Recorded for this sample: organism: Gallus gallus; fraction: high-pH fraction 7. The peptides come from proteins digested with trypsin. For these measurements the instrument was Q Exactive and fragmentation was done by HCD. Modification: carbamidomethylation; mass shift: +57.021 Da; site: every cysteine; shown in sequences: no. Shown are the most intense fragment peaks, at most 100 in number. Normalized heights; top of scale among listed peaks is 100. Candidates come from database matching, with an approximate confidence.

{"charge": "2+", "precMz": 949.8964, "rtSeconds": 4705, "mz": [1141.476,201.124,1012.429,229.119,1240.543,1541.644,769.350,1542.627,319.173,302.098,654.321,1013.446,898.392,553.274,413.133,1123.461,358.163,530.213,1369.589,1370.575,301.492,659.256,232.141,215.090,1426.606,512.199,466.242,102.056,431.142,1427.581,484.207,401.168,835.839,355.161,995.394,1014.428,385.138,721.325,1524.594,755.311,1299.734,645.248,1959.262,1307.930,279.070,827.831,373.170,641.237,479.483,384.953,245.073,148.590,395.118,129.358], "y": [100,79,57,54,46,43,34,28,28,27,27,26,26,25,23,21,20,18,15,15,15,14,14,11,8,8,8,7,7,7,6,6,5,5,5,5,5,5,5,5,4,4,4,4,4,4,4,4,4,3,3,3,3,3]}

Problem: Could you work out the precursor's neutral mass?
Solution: 1897.778 Da, calculated as (m/z − 1.00728) × 2.

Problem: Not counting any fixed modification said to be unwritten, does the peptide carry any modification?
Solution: Yes. Present: deamidation on N4.

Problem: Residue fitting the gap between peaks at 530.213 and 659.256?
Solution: A difference of 129.043 is observed; it matches glutamate (E), residue mass 129.043.

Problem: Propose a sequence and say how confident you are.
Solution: DLEN[Deamidated]GEVENEDTSFSGR
Confidence in the match: confident

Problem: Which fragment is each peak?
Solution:
y(2): 232.141
y(3): 319.173
y(4): 466.242
y(5): 553.274
y(6): 654.321
y(7): 769.350
y(8): 898.392
y(9): 1012.429
y(10): 1141.476
y(11): 1240.543
y(12): 1369.589
y(13): 1426.606
y(14): 1541.644
y(15) 2+: 835.839
b(2): 229.119
b(3): 358.163
b(5): 530.213
b(6): 659.256
y(10)-H2O: 1123.461
y(14)-NH3: 1524.594
b(5)-H2O: 512.199
b(6)-H2O: 641.237
a(2): 201.124
int(EN[Deamidated]G): 302.098
int(N[Deamidated]GEV): 401.168
int(EN[Deamidated]GE): 431.142
imm E: 102.056

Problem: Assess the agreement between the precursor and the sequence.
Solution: By calculation the m/z is 949.8980, which means an error of -1.6 ppm.

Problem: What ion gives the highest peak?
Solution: m/z 1141.476 is assigned as y(10), that is, the last 10 residues (ENEDTSFSGR), charge 1+.

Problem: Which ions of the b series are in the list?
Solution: b2, b3, b5 and b6.